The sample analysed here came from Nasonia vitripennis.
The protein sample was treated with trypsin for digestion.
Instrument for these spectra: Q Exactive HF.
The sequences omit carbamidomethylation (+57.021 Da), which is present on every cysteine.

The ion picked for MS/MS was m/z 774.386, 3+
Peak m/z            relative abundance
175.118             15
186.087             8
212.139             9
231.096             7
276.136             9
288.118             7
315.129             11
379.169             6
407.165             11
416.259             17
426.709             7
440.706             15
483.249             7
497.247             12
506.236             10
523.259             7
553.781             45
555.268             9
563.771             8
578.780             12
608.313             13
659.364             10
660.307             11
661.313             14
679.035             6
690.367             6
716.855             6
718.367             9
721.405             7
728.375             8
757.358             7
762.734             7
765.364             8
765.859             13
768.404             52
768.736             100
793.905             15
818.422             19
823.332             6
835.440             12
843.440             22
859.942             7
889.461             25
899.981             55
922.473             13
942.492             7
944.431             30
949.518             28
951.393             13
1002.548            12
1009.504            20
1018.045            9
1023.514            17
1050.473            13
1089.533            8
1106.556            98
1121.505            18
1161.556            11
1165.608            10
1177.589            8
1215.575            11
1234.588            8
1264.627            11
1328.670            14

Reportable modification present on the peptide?
No.

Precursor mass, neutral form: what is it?
M = (m/z − 1.00728) × 3 = 2320.136 Da.

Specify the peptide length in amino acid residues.
22 residues.

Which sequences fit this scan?
1. STNTKEPGEISAPSSNLNTAFR: 0.99

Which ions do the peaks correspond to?
175.118 is y1, 553.781 is y10^2+, 563.771 is b11-H2O^2+, 608.313 is y5, 661.313 is b6, 835.440 is y7, 922.473 is y8, 944.431 is b9, 1009.504 is y9, 1089.533 is y10-NH3, 1106.556 is y10, 1177.589 is y11, 1215.575 is b12, 1264.627 is y12

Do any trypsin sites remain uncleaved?
1 left uncut: after K5.

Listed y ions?
y1, y5, y7, y8, y9, y10, y11 and y12.